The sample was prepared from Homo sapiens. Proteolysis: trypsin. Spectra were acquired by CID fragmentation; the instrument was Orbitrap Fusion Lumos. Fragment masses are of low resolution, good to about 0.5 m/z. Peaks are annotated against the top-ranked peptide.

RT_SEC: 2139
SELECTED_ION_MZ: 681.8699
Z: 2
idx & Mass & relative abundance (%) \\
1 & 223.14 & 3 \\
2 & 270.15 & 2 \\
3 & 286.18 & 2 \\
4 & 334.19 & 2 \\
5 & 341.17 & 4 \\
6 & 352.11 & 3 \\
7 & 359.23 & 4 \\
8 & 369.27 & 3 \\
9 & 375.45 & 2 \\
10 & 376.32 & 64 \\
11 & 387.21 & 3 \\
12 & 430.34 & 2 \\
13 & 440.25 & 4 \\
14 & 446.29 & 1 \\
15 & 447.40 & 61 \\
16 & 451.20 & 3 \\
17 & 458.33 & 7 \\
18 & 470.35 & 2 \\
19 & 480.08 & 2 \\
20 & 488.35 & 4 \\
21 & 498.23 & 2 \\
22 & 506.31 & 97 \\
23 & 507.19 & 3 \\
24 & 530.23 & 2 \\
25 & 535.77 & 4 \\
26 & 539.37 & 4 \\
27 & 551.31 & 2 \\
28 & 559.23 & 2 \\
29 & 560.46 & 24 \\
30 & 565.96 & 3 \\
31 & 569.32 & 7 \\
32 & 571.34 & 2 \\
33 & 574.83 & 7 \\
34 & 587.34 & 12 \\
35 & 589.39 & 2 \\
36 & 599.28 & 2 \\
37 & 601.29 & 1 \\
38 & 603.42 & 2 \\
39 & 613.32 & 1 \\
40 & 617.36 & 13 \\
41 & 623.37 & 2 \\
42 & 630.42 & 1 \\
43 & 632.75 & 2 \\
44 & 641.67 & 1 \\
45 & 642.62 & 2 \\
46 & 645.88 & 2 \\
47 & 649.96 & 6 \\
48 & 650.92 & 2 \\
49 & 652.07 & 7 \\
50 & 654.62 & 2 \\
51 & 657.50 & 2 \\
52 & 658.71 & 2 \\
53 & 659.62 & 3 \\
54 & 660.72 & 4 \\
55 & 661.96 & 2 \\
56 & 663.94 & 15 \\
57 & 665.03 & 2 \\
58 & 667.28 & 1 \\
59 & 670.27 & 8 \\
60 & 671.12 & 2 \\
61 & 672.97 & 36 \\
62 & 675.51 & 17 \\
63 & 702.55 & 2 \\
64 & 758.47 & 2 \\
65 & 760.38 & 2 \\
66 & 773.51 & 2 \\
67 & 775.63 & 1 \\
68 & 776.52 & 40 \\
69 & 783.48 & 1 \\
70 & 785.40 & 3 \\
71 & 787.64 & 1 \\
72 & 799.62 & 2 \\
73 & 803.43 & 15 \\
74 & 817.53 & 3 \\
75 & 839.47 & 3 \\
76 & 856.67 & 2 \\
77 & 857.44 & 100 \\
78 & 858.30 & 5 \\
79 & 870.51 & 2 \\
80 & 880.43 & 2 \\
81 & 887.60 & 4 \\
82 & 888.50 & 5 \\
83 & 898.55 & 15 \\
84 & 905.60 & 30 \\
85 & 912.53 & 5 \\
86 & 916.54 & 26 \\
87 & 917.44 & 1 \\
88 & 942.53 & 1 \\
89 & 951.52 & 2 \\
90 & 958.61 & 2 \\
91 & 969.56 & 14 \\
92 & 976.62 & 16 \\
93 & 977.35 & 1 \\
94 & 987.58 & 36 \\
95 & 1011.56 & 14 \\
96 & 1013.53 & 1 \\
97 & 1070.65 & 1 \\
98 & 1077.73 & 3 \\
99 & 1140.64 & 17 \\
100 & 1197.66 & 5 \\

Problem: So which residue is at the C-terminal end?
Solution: Lysine, written K.

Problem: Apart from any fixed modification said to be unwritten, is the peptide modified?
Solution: Yes, namely a TMT 6/10/11-plex tag on K11.

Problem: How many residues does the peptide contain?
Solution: Length: 11 residues.

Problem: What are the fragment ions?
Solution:
286.18 b3
369.27 b4-H2O
376.32 y1
387.21 b4
440.25 b5-H2O
447.40 y2
458.33 b5
539.37 y8++
560.46 y3
569.32 b6-H2O
587.34 b6
670.27 b7-H2O
671.12 b7-H2O 13C
672.97 p-H2O++
675.51 y4
758.47 y5-H2O
776.52 y5
785.40 b8-H2O
803.43 b8
887.60 y6-H2O
898.55 b9-H2O
905.60 y6
916.54 b9
917.44 b9 13C
969.56 b10-H2O
976.62 y7
987.58 b10
1077.73 y8

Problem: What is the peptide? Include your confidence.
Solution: VDATAETDLAK(tmt) (prob. 99%)